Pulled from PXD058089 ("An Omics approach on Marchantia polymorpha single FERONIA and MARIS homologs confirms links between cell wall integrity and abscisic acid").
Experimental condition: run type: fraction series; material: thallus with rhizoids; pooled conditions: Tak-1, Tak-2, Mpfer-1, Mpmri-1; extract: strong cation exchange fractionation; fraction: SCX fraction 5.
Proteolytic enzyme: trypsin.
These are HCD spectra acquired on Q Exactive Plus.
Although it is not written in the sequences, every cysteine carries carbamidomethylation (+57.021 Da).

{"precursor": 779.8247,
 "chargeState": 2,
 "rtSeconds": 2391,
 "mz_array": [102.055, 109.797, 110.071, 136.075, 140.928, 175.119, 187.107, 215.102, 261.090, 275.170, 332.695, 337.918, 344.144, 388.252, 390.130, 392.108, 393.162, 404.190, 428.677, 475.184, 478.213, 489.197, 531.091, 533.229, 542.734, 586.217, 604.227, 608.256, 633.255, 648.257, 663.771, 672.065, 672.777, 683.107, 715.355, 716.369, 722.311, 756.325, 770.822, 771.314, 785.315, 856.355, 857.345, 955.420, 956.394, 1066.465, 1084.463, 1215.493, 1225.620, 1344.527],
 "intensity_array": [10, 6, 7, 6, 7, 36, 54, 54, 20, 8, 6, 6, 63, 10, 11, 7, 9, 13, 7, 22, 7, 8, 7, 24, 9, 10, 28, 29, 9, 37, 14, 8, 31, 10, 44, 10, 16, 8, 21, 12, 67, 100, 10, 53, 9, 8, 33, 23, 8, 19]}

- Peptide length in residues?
  Peptide length = 13 residues.

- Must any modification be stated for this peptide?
  No modifications to list.

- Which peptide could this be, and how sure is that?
  DVEMEVAHDENDR - confident, 99%

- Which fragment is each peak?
  102.055 imm E | 110.071 imm H | 175.119 y1 | 187.107 a2 | 215.102 b2 | 261.090 internal-EM | 344.144 b3 | 390.130 internal-EME | 393.162 y6^2 | 404.190 y3 | 428.677 y7^2 | 475.184 b4 | 478.213 y8^2 | 489.197 internal-VEME | 533.229 y4 | 542.734 y9^2 | 586.217 b5-H2O | 604.227 b5 | 608.256 y10^2 | 648.257 y5 | 663.771 y11-H2O^2 | 672.777 y11^2 | 722.311 y12^2 | 756.325 b7-H2O | 770.822 precursor-H2O^2 | 771.314 precursor-NH3^2 | 785.315 y6 | 856.355 y7 | 955.420 y8 | 1084.463 y9 | 1215.493 y10

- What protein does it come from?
  Uncharacterized protein (AXG93_1881s1240, A0A176W5B2), residues 935 to 947.

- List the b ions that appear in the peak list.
  b2, b3, b4 and b5.

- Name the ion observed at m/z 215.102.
  mz=215.102; ion=b2; description=the first 2 residues (DV), charge 1+

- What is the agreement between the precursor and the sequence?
  Since the calculated m/z is 779.8256, the error works out to -1.1 ppm.